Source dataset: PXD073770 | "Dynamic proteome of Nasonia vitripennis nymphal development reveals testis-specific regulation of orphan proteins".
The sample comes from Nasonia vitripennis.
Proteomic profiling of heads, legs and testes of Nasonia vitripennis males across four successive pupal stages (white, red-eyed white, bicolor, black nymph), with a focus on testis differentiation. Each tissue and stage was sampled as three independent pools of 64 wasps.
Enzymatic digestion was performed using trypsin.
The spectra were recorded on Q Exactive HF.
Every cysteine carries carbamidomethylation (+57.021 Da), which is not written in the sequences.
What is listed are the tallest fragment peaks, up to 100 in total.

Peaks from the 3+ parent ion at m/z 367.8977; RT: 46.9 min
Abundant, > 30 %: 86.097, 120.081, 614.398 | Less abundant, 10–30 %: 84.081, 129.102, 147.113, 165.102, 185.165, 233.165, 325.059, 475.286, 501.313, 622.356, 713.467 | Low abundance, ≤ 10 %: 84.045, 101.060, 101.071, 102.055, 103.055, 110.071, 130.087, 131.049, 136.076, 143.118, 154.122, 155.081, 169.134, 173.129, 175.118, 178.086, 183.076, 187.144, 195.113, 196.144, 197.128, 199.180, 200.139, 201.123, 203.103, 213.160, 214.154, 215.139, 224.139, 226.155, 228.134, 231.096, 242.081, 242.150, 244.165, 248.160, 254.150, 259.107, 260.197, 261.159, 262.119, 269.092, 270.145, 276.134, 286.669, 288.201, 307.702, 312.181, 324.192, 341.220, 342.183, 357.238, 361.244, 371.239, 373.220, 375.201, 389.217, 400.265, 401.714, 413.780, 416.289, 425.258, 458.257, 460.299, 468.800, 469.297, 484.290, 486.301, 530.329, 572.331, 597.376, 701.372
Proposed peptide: FQLVLTRPK
Certainty: very high
Mods: none
Molecular formula: C52H88N14O12
Calculated mass: 1100.6706 Da
Precursor error: +0.6 ppm
Share of listed intensity explained: 61%
Cleavages seen: 7 of 8
Order not fixed by the main ion series: F1-Q2
Annotated peaks: 84.045 is imm Q-NH3, 84.081 is imm K-NH3, 86.097 is imm L/I, 101.071 is imm Q, 120.081 is imm F, 129.102 is y1-H2O+, 130.087 is y1-NH3+, 147.113 is y1+, 185.165 is LV-CO internal, 187.144 is LT-CO internal, 197.128 is LT-H2O internal, 213.160 is LV internal, 214.154 is QL-CO internal, 215.139 is LT internal, 226.155 is y2-H2O+, 242.150 is QL internal, 244.165 is y2+, 259.107 is b2-NH3+, 276.134 is b2+, 307.702 is y5++, 341.220 is QLV internal, 357.238 is y6++, 371.239 is LTR internal, 389.217 is b3+, 400.265 is y3+, 413.780 is y7++, 468.800 is y8-H2O++, 469.297 is y8-NH3++, 484.290 is y4-NH3+, 501.313 is y4+, 597.376 is y5-NH3+, 614.398 is y5+, 713.467 is y6+